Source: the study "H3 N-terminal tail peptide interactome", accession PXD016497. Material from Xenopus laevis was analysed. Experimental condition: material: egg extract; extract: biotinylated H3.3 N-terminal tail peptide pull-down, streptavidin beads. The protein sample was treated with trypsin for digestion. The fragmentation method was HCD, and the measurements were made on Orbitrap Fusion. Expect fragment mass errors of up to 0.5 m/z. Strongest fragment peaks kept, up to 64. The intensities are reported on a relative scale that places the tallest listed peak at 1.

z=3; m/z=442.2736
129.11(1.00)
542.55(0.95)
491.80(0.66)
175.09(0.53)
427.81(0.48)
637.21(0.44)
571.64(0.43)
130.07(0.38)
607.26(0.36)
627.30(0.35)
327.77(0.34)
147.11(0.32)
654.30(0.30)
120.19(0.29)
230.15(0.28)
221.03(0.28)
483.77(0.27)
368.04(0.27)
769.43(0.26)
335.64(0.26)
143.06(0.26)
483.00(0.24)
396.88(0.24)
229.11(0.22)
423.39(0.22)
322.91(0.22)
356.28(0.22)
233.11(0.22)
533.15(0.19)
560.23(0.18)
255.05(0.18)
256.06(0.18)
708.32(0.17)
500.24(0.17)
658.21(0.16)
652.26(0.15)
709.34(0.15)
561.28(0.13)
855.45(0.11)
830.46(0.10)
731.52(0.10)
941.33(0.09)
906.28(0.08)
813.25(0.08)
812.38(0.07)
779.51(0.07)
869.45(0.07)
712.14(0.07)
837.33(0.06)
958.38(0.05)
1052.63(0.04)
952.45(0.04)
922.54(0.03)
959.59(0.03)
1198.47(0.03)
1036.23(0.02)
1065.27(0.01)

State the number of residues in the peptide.
Number of residues: 12.

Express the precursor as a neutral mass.
(m/z − 1.00728) × 3 = 1323.799 Da.

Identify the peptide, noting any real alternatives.
* AGLTQSIPILRR, 99%

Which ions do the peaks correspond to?
  129.11 b2
  175.09 y1
  427.81 y7++
  483.00 y8-H2O++
  491.80 y8++
  542.55 y9++
  627.30 y11++
  654.30 y5